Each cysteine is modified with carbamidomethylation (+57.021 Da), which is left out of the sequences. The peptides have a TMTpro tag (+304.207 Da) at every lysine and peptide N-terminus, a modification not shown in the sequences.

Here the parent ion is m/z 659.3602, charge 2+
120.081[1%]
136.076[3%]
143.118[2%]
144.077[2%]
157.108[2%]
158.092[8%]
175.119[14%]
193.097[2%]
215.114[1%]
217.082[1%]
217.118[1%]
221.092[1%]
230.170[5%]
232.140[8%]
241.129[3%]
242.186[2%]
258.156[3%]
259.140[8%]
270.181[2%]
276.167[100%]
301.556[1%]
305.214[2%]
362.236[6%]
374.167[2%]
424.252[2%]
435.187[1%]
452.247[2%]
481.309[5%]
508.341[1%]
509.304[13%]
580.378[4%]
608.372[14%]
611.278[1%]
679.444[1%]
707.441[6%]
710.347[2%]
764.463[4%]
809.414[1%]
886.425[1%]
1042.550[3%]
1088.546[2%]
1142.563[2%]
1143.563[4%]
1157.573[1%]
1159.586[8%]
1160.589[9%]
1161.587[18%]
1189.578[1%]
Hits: {"GFVVGYDTR": "99%"}
Formula: C54[13C]7H93N13[15N]2O17; Theoretical neutral mass: 1316.7049 Da; Precursor mass error: +0.7 ppm; Matched intensity: 73%; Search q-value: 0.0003; From protein: RCG40012, isoform CRA_a (Pgm2l1, A6I6M0); Position in protein: 110-118; Precursor neutral mass: 1316.706 Da
Peak annotations:
* 175.119 = y1+
* 276.167 = y2+
* 611.278 = y5+
* 710.347 = y6+
* 809.414 = y7+
* 362.236 = b1+
* 509.304 = b2+
* 608.372 = b3+
* 707.441 = b4+
* 764.463 = b5+
* 1042.550 = b7+
* 157.108 = y1-H2O+
* 158.092 = y1-NH3+
* 258.156 = y2-H2O+
* 259.140 = y2-NH3+
* 374.167 = y3-NH3+
* 481.309 = a2+
* 580.378 = a3+
* 679.444 = a4+
* 193.097 = internal GY-CO
* 217.082 = internal DT
* 221.092 = internal GY
* 435.187 = internal VGYD
* 120.081 = imm(F)
* 136.076 = imm(Y)
* 305.214 = intact tag

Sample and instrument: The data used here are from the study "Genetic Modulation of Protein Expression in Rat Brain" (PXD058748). The sample was taken from Rattus norvegicus. Sample details: material: whole brain. Proteins were subjected to digestion with trypsin. Fragmentation by HCD; spectra measured on Orbitrap Fusion.